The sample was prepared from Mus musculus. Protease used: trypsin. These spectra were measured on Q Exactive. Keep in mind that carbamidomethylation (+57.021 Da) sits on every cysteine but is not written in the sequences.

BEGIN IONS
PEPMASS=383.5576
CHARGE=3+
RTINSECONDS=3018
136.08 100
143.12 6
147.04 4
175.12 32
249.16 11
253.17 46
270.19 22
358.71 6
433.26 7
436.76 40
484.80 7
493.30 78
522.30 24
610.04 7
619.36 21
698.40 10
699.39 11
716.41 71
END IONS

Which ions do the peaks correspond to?
136.08: immonium Y
493.30: y(8)^2
716.41: y(6)
436.76: y(7)^2
175.12: y(1)
522.30: y(4)
270.19: y(2)-H2O
619.36: y(5)
249.16: a(2)
698.40: y(6)-H2O
433.26: b(3)
358.71: y(6)^2

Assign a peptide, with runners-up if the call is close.
- YLRPPSFLR 0.99

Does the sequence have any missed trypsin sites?
No.

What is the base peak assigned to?
The ion at m/z 136.08 is immonium Y, corresponding to the immonium ion of tyrosine.

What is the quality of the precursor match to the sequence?
Error +0.7 ppm vs. calculated m/z 383.5573.

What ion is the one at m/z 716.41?
That peak, m/z 716.41, is y(6): the last 6 residues (PPSFLR), charge 1+.